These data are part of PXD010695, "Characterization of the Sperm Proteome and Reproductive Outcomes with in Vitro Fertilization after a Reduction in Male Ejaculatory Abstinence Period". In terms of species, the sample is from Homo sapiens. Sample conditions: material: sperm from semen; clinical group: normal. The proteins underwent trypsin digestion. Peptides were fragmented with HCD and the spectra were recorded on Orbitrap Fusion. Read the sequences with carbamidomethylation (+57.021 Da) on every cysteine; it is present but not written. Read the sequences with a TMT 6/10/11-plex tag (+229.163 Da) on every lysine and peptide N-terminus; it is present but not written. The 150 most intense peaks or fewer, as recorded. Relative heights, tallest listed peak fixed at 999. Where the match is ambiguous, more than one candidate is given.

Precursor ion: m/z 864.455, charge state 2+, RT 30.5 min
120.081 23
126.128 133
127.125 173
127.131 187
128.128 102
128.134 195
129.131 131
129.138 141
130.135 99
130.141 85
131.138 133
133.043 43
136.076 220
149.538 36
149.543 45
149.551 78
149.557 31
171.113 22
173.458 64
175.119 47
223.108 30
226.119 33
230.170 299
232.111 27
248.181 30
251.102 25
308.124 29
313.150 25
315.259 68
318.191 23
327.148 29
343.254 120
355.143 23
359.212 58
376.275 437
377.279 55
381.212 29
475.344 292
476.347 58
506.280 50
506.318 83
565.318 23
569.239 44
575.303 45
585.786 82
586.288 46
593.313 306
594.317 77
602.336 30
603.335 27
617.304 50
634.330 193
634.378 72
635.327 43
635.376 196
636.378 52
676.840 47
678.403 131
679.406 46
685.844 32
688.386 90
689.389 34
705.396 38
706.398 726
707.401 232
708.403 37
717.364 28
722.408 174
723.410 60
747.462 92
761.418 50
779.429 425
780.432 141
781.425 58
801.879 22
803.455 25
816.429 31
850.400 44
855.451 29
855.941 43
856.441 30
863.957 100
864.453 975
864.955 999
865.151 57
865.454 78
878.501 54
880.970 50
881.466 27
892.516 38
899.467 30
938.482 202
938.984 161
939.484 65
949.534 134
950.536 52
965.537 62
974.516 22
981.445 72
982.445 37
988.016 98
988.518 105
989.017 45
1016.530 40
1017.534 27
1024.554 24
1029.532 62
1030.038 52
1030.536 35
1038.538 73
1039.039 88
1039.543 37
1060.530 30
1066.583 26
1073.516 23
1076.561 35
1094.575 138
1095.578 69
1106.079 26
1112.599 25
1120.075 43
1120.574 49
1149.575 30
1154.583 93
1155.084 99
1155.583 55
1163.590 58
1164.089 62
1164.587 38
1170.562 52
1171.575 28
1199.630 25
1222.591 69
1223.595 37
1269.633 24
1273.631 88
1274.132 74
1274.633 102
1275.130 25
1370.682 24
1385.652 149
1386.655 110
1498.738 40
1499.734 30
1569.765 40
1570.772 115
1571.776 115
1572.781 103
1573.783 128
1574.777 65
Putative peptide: LYQLMSEPQFSR
Assignment confidence: 0.99
Elemental formula: C75[13C]4H123N18[15N]O22S; Calculated monoisotopic mass: 1726.8915 Da; Explained intensity: 41%; From protein: Dynein axonemal heavy chain 2 (DNAH2, Q9P225); Residues: 3960-3971; Species: Homo sapiens; Order taken from the database: P8-S11
Fragment matches:
mz,ion
120.081,imm. F
126.128,reporter
127.125,reporter
127.131,reporter
128.128,reporter
128.134,reporter
129.131,reporter
129.138,reporter
130.135,reporter
130.141,reporter
131.138,reporter
136.076,imm. Y
175.119,y1
230.170,intact tag
315.259,a1
343.254,b1
506.318,b2
617.304,y5-NH3
634.330,y5
634.378,b3
747.462,b4
850.400,y7
855.451,p-H2O^2
855.941,p-NH3^2
856.441,p-NH3^2+i
864.453,p^2
864.955,p^2+i
865.454,p^2+2i
878.501,b5
965.537,b6
981.445,y8
982.445,y8+i
1066.583,a7
1076.561,b7-H2O
1094.575,b7
1095.578,b7+i
1222.591,y10
1223.595,y10+i
1385.652,y11
1386.655,y11+i